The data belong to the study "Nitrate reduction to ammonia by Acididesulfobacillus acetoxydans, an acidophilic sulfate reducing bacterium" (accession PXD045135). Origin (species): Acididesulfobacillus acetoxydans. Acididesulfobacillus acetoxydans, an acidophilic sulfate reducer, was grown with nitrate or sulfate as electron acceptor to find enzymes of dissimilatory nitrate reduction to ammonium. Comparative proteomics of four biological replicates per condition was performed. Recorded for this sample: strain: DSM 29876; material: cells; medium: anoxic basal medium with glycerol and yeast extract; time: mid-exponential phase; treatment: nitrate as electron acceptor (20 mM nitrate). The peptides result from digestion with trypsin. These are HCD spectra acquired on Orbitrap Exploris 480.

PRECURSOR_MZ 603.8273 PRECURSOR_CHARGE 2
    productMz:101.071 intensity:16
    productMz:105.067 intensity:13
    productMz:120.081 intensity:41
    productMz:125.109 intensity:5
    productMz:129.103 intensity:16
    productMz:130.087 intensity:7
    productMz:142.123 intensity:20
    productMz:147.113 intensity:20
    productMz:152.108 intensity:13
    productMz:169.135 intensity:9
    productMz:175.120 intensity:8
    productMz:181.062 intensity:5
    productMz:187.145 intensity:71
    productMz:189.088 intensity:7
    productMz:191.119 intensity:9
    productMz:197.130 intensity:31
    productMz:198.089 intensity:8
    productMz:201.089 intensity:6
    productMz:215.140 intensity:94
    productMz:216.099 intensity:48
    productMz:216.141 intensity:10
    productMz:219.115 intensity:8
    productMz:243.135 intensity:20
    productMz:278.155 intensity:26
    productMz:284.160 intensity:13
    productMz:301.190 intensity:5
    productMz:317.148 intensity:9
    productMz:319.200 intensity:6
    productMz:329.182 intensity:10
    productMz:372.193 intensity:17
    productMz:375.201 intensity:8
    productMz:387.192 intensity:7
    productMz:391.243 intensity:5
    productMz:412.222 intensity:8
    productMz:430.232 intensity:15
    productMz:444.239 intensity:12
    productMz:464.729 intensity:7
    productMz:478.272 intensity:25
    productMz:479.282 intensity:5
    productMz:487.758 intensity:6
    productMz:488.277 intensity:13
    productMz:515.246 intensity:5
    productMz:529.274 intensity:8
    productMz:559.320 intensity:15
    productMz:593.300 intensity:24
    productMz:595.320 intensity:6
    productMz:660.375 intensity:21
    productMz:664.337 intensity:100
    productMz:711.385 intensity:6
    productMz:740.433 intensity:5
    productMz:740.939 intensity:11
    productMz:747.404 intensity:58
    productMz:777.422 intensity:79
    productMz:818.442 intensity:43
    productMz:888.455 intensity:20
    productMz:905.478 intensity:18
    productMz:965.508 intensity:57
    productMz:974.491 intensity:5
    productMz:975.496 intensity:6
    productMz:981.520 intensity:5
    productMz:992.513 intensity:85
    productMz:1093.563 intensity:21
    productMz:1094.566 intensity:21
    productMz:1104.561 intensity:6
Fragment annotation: y6 at 664.337; b2 at 215.140; y9 at 992.513; y7 at 777.422; a2 at 187.145; int SQ at 216.099; b2-H2O at 197.130; y2 at 278.155; y4 at 478.272; y5 at 593.300; y10 M+1 at 1094.566; y10 at 1093.563; y8-NH3 at 888.455; y1 at 147.113; y8 at 905.478; y1-H2O at 129.103; imm. Q at 101.071; b4 at 430.232; b3-H2O at 284.160; y8-H2O^2 at 444.239; int SQI at 329.182; int TSQ at 317.148; b4-H2O at 412.222; int SQ-H2O at 198.089; int IADS at 387.192; int TS at 189.088; y1-NH3 at 130.087; y9-H2O^2 at 487.758; y3 at 391.243
Best candidate: LTSQIADSIMK [secure, 99%]
Molecular formula: C51H91N13O18S; Mass error: +6.2 ppm; Matched intensity: 63%; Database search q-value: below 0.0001; Observed mass: 1205.640 Da; Residues whose order the peaks leave open: none